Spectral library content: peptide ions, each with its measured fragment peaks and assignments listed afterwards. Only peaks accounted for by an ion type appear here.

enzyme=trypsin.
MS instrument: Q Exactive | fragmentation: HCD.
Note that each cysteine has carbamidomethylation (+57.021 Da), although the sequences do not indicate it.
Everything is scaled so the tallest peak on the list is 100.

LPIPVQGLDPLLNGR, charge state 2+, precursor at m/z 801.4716
143.117 11 int(GL-CO)
169.133 23 int(PV-CO)
171.113 9 int(GL)
175.118 33 y1
183.149 34 a2
186.087 9 int(QG)
197.128 20 int(PV)
201.123 20 int(LD-CO)
211.143 97 b2
228.134 9 int(VQ)
229.117 16 int(LD)
232.139 18 y2
324.226 31 b3
325.186 27 int(PVQ)
541.800 11 y10^2
610.317 20 int(PVQGLD)
631.346 9 y12-NH3^2
639.859 97 y12^2
669.400 83 y6
696.403 15 y13^2
784.431 24 y7
933.532 18 b9
954.536 36 y9
1065.573 8 y10-NH3
1066.575 10 y10-NH3+i
1082.589 24 y10
1278.709 100 y12
1391.787 12 y13
Estimated probability: 0.99

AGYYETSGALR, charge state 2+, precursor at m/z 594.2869
84.045 5 immonium E-H2O
86.097 20 immonium L/I
101.071 6 a2
102.055 5 immonium E
129.065 3 b2
136.075 100 immonium Y
175.118 11 y1
189.086 2 int(TS)
288.202 3 y2
292.128 22 b3
299.138 13 int(YY-CO)
327.131 5 int(YY)
416.260 11 y4
427.196 5 a4
439.718 4 y8-H2O^2
448.724 2 y8^2
455.190 3 b4
503.292 15 y5
585.280 5 p-H2O^2
604.338 38 y6
715.367 6 y7-H2O
733.380 48 y7
878.431 3 y8-H2O
896.442 39 y8
1116.517 3 y10
Estimated probability: 0.99

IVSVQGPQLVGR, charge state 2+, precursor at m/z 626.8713
101.071 25 immonium Q
175.118 28 y1
185.164 97 a2
213.159 67 b2
232.139 34 y2
282.180 36 b3-H2O
300.190 33 b3
315.164 14 int(SVQ)
331.206 13 y3
381.248 20 b4-H2O
414.235 16 int(VSVQ)
427.744 17 y8^2
669.400 31 y6
726.422 100 y7
837.458 15 y8-NH3
953.549 16 y9
1040.579 88 y10
Estimated probability: 0.99

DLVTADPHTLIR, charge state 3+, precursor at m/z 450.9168
110.071 8 immonium H
145.097 7 int(TA-CO)
158.092 3 y1-NH3
173.092 9 int(TA)
175.118 51 y1
201.122 100 a2
229.117 33 b2
235.119 10 int(PH)
288.120 6 int(TAD)
288.203 7 y2
311.194 3 y5-H2O^2
320.199 13 y5^2
359.721 15 y6-H2O^2
368.725 57 y6^2
401.288 3 y3
426.240 8 y7^2
461.759 5 y8^2
502.333 18 y4
512.281 28 y9^2
561.810 10 y10^2
639.393 10 y5
736.442 33 y6
851.474 8 y7
922.506 7 y8
Estimated probability: 0.99

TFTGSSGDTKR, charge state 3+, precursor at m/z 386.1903
84.081 7 immonium K-NH3
112.087 2 immonium R-NH3
120.081 37 immonium F
131.081 10 int(TG-CO)
141.065 3 int(TG-H2O)
145.060 3 int(GS)
158.093 2 y1-NH3
159.076 20 int(TG)
175.118 27 y1
202.634 19 y3^2
217.081 1 int(DT)
221.127 100 a2
228.096 4 int(TGS-H2O)
246.108 4 int(TGS)
249.122 15 b2
288.658 3 y5^2
303.213 5 y2
323.167 1 y6-H2O^2
332.173 13 y6^2
366.684 6 y7-H2O^2
375.689 16 y7^2
395.195 6 y8-H2O^2
404.199 24 y8^2
404.259 10 y3
445.718 11 y9-H2O^2
454.723 29 y9^2
519.281 4 y4
519.748 2 y10-NH3^2
576.308 19 y5
663.338 20 y6
750.369 18 y7
807.389 13 y8
Estimated probability: 0.99